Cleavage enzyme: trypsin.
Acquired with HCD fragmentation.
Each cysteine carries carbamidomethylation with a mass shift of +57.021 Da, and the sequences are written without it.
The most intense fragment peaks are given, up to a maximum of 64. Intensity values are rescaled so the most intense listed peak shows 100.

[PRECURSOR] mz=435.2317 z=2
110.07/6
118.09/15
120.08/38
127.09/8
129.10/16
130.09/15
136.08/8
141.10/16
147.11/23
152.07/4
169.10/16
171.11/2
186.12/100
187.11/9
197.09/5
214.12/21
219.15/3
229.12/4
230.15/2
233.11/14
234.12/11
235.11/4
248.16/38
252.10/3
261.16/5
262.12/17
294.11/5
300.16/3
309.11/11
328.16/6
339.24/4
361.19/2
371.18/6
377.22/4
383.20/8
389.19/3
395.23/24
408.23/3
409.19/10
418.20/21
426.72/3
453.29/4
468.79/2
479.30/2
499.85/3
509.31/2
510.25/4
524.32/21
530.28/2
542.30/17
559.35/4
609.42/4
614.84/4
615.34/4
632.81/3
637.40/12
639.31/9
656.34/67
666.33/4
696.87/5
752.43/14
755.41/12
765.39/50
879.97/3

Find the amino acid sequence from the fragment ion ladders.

Precursor m/z = 435.2317, charge = 2+, neutral mass = 868.449 Da.

Stepping through the y ions from the C-terminus, beginning from water plus a proton (19.018):
y1 147.11: +128.09 = K
y2 248.16: +101.05 = T
y3 395.23: +147.07 = F
y4 542.30: +147.07 = F
y5 656.34: +114.04 = N
y6 755.41: +99.07 = V
From the final y ion to the whole peptide (MH+): 114.05 = N

The b ladder begins at 1.007 (a proton) and is read from the N-terminus:
b2 214.12: +213.11 = tentatively G + R, or N + V, order unknown
b3 328.16: +114.04 = N

The spectrum is assigned to NVNFFTK, calculated mass 868.444 Da.

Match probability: 0.99
Peak assignments:
ion	m/z
y1	147.11
y2	248.16
y3	395.23
y4	542.30
y5	656.34
y6	755.41
b2	214.12
b3	328.16
y1-H2O	129.10
y1-NH3	130.09
y2-H2O	230.15
y5-NH3	639.31
b2-NH3	197.09
a2	186.12
p-NH3^2+	426.72
int. NF-CO	234.12
int. NF	262.12
int. NFF	409.19
F immonium	120.08